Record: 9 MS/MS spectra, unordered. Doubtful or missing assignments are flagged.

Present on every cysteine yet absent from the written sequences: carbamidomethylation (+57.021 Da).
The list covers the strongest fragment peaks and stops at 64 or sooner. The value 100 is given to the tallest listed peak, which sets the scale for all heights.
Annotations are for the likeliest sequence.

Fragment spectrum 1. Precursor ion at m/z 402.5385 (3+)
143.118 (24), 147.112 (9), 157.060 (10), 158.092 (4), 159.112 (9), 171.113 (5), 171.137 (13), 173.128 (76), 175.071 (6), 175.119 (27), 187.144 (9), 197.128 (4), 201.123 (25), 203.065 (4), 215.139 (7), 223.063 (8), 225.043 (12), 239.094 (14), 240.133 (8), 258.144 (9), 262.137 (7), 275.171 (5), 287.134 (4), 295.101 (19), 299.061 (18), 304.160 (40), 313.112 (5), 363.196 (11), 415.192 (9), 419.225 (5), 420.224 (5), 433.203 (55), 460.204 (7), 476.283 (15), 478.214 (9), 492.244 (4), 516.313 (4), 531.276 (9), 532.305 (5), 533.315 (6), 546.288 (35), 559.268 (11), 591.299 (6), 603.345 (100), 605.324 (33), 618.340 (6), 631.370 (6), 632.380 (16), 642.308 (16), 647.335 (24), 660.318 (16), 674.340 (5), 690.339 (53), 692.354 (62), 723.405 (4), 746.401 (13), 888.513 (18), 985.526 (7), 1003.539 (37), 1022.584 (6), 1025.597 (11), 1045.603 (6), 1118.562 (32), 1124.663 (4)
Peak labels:
175.119: y1
304.160: y2
433.203: y3
546.288: y4
647.335: y5
746.401: y6
888.513: y7
1003.539: y8
1118.562: y9
203.065: b2
460.204: b4
559.268: b5
660.318: b6
158.092: y1-NH3
287.134: y2-NH3
415.192: y3-H2O
985.526: y8-H2O
642.308: b6-H2O
175.071: a2
531.276: a5
Call: SDDK[Methyl]VTLEER [high]

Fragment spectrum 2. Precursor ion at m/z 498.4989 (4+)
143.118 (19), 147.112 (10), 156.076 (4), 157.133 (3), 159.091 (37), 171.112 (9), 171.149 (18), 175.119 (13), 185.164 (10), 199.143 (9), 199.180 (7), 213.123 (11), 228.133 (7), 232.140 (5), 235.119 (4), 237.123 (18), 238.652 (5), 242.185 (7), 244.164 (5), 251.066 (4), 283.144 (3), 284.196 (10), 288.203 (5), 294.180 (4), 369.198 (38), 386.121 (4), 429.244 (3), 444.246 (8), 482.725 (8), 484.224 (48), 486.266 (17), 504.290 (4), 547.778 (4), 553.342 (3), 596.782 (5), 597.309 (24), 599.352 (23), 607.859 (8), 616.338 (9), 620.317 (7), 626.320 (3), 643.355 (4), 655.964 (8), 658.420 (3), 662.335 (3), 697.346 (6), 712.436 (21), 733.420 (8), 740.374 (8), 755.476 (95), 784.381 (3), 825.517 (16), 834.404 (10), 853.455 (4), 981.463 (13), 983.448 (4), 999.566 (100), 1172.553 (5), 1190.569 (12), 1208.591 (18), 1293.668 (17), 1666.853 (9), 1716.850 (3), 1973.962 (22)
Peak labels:
175.119: y1
232.140: y2
369.198: y3
484.224: y4
597.309: y5
981.463: b8
547.778: b9++
1208.591: b10
504.290: b4-NH3
834.404: b7-H2O
482.725: b8-NH3++
1190.569: b10-H2O
159.091: imm. W
Call: QK[Methyl]LHTDDELNWLDHGR [moderate]

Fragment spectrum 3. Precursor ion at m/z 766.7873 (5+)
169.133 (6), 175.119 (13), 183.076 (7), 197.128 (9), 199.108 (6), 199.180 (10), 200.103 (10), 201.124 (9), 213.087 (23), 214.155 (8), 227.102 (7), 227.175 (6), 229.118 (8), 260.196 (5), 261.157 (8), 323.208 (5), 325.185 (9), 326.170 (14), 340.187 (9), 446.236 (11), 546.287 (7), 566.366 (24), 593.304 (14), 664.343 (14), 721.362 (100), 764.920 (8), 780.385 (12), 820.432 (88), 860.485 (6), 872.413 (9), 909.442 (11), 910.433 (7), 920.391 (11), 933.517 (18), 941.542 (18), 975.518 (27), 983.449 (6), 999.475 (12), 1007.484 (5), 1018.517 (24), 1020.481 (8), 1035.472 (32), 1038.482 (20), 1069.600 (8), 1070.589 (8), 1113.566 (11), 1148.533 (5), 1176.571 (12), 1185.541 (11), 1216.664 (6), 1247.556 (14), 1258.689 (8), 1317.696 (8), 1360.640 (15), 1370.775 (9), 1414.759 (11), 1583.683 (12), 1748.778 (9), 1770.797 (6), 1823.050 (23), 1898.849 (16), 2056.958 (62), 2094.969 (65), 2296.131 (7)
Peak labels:
566.366: y5
1370.775: y13
1823.050: y17
229.118: b2
326.170: b3
920.391: b15++
201.124: a2
Call: VEPK[Acetyl]SCDKTHTCPPCPAPELLGGPSVFLFPPKPK [very low] or VEPKSCDK[Acetyl]THTCPPCPAPELLGGPSVFLFPPKPK [very low]

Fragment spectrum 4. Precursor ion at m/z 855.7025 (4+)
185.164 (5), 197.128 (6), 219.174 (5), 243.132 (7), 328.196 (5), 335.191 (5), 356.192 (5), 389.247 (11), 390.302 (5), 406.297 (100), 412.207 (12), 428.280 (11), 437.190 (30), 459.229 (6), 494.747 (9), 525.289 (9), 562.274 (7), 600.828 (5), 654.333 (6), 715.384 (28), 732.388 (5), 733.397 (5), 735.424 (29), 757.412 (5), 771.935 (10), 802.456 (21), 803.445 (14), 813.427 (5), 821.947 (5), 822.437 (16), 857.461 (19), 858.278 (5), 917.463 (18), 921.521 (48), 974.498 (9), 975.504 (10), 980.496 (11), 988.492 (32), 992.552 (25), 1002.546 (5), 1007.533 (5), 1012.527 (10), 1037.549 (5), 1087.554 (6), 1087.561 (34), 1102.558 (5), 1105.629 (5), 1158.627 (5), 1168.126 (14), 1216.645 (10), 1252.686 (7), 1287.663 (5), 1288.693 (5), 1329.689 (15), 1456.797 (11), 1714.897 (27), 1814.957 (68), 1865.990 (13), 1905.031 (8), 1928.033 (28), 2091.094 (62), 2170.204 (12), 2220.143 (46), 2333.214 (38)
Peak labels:
389.247: y3
802.456: y7
974.498: y9
1158.627: y11
1287.663: y12
757.412: y14++
821.947: y15++
857.461: y16++
1814.957: y17
1928.033: y18
2091.094: y19
2220.143: y20
2333.214: y21
1216.645: y22++
356.192: b5
715.384: b8
917.463: b10
988.492: b11
1087.561: b12
1329.689: b14
813.427: y15-NH3++
1037.549: y19-NH3++
328.196: a5
197.128: internal PV
243.132: internal LE
975.504: y9 isotope
Call: VGAGAPVYMAAVLEYLTAEILELAGN[Deamidated]AARDNKK [moderate] or VGAGAPVYMAAVLEYLTAEILELAGNAAR[Deamidated]DNKK [very low] or VGAGAPVYMAAVLEYLTAEILELAGNAARDN[Deamidated]KK [very low]

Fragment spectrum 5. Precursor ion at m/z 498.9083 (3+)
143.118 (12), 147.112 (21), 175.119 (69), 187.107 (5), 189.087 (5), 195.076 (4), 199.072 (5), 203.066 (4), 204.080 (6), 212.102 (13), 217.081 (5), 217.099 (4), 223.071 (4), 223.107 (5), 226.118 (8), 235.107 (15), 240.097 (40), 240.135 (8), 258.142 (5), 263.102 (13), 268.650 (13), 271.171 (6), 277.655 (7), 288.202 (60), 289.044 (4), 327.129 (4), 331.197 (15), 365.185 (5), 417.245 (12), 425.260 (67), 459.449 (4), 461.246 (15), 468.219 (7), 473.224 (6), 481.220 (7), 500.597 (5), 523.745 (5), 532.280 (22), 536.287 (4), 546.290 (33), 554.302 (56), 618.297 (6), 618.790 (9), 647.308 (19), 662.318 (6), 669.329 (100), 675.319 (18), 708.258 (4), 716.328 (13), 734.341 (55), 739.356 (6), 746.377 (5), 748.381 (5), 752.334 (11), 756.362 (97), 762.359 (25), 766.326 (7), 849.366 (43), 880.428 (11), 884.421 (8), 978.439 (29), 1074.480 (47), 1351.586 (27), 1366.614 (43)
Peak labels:
175.119: y1
288.202: y2
417.245: y3
546.290: y4
675.319: y5
762.359: y6
978.439: y8
716.328: b6-NH3
Call: K[Methyl]MKDTDSEEEIR [moderate] or KMK[Methyl]DTDSEEEIR [very low]

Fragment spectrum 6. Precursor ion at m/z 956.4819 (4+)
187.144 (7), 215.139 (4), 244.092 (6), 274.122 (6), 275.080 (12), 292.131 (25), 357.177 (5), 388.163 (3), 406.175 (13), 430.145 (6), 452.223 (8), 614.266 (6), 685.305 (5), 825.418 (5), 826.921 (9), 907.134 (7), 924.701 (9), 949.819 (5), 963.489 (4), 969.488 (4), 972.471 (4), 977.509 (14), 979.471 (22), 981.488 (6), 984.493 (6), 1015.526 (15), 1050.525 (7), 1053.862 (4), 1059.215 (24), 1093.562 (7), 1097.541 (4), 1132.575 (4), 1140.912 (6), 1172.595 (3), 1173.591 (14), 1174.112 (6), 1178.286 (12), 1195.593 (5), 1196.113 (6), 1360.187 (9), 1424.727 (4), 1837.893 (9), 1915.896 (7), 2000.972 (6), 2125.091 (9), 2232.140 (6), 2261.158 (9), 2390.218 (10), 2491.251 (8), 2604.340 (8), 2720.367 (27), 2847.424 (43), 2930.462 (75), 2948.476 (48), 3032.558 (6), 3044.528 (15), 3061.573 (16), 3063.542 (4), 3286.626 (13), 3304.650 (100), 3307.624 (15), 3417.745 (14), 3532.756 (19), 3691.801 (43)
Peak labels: -
Call: no reliable match

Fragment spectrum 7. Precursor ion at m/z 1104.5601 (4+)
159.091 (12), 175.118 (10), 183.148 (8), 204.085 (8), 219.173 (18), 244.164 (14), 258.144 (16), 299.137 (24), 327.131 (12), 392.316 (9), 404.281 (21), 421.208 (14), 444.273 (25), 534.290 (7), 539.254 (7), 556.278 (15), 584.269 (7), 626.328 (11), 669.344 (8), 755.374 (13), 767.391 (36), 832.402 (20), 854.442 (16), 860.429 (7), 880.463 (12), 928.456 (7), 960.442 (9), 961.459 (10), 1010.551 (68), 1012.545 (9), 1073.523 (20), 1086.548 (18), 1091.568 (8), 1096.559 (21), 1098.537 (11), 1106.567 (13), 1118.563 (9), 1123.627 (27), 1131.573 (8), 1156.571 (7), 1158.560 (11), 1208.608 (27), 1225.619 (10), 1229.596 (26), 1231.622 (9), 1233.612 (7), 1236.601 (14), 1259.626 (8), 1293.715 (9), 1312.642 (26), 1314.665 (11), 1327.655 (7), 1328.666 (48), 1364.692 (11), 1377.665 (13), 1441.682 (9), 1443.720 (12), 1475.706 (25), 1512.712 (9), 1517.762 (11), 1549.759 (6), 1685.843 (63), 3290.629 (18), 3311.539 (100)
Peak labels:
626.328: y5
755.374: y6
854.442: y7
1096.559: y9
1225.619: y10
1312.642: y11
1475.706: y12
1685.843: y14
1208.608: y20++
1314.665: y22++
1517.762: y25++
327.131: b2
584.269: b5
860.429: b7
961.459: b8
299.137: a2
556.278: a5
258.144: internal SGL
421.208: internal YSGL
Call: YYSGLIYTYSGLFCVVIN[Deamidated]PYKNLPIYSEEIVEMYKGK [low] or YYSGLIYTYSGLFCVVINPYKN[Deamidated]LPIYSEEIVEMYKGK [very low] or YYSGLIYTYSGLFCVVINPYKNLPIYSEEIVEMYKGK picked at isotope +1 [very low]

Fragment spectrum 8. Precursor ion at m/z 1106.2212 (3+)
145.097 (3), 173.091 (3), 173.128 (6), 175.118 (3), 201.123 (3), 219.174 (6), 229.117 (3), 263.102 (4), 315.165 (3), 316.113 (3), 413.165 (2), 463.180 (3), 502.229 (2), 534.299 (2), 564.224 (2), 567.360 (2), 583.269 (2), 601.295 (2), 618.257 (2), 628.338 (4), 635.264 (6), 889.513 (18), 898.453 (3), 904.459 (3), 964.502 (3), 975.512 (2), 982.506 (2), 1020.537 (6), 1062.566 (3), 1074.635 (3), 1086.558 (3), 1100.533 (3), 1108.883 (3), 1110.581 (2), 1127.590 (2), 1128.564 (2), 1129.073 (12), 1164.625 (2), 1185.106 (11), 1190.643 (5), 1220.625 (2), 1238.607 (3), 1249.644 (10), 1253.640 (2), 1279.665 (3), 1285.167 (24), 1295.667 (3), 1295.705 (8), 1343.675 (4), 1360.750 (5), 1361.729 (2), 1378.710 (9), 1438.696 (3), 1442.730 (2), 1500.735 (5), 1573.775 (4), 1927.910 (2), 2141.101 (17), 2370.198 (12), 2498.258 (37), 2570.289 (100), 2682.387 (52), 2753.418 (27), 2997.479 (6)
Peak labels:
175.118: y1
1074.635: y9
1020.537: y17++
2141.101: y18
1128.564: y19++
1185.106: y20++
2498.258: y21
1249.644: y21++
1285.167: y22++
2682.387: y23
2753.418: y24
2997.479: y26
173.091: b2
564.224: b5
635.264: b6
145.097: a2
1100.533: parent-NH3+++
173.128: internal LS-CO
201.123: internal LS
229.117: internal LD
263.102: internal FD
316.113: internal DEA
463.180: internal AFDE
Call: TAFDEAIAELDTLSEESYK[Methyl]DSTLIMQLLR [very low] or TAFDEAIAELDTLSE[Methyl]ESYKDSTLIMQLLR [very low] or TAFDEAIAELDTLSEE[Methyl]SYKDSTLIMQLLR [very low]

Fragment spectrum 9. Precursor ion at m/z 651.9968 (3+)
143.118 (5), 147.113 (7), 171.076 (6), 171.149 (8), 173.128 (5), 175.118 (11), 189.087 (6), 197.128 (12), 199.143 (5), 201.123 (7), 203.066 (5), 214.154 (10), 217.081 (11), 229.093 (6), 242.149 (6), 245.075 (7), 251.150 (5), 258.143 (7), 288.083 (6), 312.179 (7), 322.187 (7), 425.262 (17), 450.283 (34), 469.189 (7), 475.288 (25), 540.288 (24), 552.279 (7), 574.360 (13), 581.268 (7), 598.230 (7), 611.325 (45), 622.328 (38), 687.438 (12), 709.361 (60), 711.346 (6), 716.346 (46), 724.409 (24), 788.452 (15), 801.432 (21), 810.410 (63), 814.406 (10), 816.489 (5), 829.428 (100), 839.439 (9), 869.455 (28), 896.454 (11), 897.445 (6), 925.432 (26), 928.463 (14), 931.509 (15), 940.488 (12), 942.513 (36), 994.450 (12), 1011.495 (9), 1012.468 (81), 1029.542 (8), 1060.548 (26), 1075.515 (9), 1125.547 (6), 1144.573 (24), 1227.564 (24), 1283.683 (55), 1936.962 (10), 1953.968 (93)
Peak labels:
147.113: y1
450.283: y3
622.328: y5
709.361: y6
810.410: y7
925.432: y8
1012.468: y9
1125.547: y10
869.455: y15++
217.081: b2
716.346: b6
829.428: b7
942.513: b8
1029.542: b9
1144.573: b10
994.450: y9-H2O
189.087: a2
801.432: a7
1953.968: parent
173.128: internal IS-CO
201.123: internal IS
203.066: internal SD
258.143: internal K[Methyl]D
Call: TDLEK[Methyl]DIISDTSGDFRK [low] or TDLE[Methyl]KDIISDTSGDFRK [very low] or TDLEKD[Methyl]IISDTSGDFRK [very low]

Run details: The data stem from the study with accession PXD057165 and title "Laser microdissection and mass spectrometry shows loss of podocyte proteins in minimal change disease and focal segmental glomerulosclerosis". organism=Homo sapiens. Enzymatic digestion was performed using trypsin. Instrument: Q Exactive.